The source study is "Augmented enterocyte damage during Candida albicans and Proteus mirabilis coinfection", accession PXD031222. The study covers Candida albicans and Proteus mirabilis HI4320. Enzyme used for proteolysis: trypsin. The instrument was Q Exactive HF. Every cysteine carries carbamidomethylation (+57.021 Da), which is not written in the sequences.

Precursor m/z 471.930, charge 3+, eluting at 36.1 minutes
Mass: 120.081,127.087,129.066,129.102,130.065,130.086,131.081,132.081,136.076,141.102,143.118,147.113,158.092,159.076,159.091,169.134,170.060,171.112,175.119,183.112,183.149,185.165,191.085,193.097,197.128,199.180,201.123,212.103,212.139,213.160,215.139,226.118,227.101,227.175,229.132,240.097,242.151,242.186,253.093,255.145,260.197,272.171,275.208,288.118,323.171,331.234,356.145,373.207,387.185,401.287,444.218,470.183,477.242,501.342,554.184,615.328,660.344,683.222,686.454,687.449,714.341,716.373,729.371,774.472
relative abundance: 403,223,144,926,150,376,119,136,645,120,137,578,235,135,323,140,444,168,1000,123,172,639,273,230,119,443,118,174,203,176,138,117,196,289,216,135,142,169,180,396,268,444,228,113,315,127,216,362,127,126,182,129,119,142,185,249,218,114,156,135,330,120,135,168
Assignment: M(+15.99)APPQVSAEVLKK
Chance of being right: 90%
Backbone bonds with an ion: 4 of 12
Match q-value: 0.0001
Source protein: Chaperone protein DnaK (dnaK, B4F2V5)
Residues: 110-122
Species: Proteus mirabilis
Observed mass: 1412.768 Da
Assignments: 129.102 [y1-H2O], 130.086 [y1-NH3], 147.113 [y1], 191.085 [a2], 275.208 [y2], 477.242 [b5-CH4SO], 687.449 [y6], 774.472 [y7]